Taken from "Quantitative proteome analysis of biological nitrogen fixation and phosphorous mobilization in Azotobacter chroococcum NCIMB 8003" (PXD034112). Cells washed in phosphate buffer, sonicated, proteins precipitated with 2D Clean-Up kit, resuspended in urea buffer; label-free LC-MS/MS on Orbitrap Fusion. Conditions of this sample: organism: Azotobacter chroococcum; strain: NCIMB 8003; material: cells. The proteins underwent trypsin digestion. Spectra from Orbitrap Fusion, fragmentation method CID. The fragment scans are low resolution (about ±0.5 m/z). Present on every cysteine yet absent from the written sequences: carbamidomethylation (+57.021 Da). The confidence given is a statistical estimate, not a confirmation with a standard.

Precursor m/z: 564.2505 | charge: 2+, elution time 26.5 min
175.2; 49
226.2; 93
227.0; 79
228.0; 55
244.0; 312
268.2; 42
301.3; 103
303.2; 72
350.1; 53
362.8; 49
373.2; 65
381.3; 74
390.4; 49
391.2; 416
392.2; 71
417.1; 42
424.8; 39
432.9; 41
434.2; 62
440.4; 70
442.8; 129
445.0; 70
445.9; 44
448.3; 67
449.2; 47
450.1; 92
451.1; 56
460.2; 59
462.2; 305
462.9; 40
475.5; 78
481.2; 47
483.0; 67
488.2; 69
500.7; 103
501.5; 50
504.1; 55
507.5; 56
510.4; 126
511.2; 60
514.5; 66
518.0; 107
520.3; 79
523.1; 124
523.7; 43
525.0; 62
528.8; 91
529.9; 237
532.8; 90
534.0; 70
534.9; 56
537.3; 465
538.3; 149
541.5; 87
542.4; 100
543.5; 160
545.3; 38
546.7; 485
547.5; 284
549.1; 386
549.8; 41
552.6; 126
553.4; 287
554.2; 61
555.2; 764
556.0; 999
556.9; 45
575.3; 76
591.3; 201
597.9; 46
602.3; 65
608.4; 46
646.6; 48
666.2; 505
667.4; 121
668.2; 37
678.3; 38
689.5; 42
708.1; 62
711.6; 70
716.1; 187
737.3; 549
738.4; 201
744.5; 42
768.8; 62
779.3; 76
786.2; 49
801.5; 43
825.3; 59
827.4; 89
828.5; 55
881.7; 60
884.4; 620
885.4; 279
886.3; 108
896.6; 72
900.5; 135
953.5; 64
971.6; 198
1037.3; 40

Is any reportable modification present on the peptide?
Yes, it carries oxidation on M7.

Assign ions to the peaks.
y1+ +R	175.2
y2+ +Q	303.2
y3+ +M[Oxidation]	450.1
y4+ +S	537.3
y5+ +E	666.2
y6+ +A	737.3
y7+ +F	884.4
y7++	442.8
b2+ +DQ	244.0
b3+ +F	391.2
b4+ +A	462.2
b5+ +E	591.3
b6+ +S	678.3
b7+ +M[Oxidation]	825.3
b8+ +Q	953.5
b2-H2O+	226.2
b3-H2O+	373.2
p-H2O++	555.2
b3+ isotope	392.2
y4+ isotope	538.3
y5+ isotope	667.4
y6+ isotope	738.4
y7+ isotope	885.4

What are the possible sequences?
DQFAESM[Oxidation]QR 0.99